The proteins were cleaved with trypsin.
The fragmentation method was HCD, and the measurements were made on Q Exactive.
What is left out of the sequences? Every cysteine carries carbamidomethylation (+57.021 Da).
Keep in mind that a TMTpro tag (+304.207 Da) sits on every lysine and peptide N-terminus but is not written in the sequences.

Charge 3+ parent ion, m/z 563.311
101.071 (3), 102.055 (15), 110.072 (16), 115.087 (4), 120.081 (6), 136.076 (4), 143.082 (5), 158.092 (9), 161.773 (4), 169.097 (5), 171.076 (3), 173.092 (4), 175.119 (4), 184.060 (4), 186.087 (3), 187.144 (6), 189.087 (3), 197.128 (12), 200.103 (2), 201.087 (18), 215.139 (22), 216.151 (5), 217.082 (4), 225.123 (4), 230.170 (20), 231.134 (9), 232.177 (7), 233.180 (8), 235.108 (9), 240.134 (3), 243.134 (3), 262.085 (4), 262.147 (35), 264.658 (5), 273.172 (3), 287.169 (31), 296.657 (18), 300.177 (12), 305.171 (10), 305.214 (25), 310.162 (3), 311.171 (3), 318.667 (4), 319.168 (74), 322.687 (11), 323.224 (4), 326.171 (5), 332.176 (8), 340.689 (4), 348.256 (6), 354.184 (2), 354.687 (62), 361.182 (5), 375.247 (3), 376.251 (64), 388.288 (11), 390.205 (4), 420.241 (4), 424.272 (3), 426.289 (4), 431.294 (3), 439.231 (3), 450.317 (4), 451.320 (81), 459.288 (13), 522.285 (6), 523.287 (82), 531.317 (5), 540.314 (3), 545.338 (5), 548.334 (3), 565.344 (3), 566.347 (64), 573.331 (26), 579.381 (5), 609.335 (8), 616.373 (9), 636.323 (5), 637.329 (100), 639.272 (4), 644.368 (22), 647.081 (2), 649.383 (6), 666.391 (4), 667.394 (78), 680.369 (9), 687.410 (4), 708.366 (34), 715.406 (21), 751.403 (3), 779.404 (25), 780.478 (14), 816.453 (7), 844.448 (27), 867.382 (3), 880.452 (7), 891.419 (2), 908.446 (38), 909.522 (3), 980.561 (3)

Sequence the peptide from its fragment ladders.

The uncharged mass of the precursor at m/z 563.311 (3+) is 1686.911 Da.

Stepping through the y ions from the C-terminus, beginning from water plus a proton (19.018):
y1 451.320: +432.302 = K(+304.21)
y2 566.347: +115.027 = D
y3 667.394: +101.047 = T
y4 780.478: +113.084 = L/I
y5 909.522: +129.044 = E
y6 980.561: +71.039 = A
From the last y ion up to MH+: 707.36 = a gap, left open

We read the b series from the N-terminus, starting from a proton (1.007):
b1 376.251: +375.244 = A with the terminal +304.21
b2 523.287: +147.036 = M(+15.99)
b3 637.329: +114.042 = N
b4 708.366: +71.037 = A
b5 779.404: +71.038 = A
b6 908.446: +129.042 = E

Matched peptide: AM(ox)NAAEITDK. Calculated mass: 1686.911 Da. These steps cannot tell L from I.

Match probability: 99%
Peak labels:
imm E	102.055
internal AA-CO	115.087
internal AA	143.082
internal NA-CO	158.092
internal AE-CO	173.092
internal NA	186.087
internal IT-CO	187.144
internal TD-CO	189.087
internal IT-H2O	197.128
internal AE	201.087
internal IT	215.139
internal TD	217.082
internal EI-H2O	225.123
internal EI	243.134
internal M(ox)N	262.085
cleaved tag	305.214
a1	348.256
b1	376.251
y1	451.320
b2-CH4SO	459.288
b2	523.287
y2-H2O	548.334
y2	566.347
b3-CH4SO	573.331
a3	609.335
b3	637.329
b4-CH4SO	644.368
y3-H2O	649.383
y3	667.394
a4	680.369
b4	708.366
b5-CH4SO	715.406
b5	779.404
y4	780.478
b6-CH4SO	844.448
a6	880.452
b6-NH3	891.419
b6	908.446
y5	909.522
y6	980.561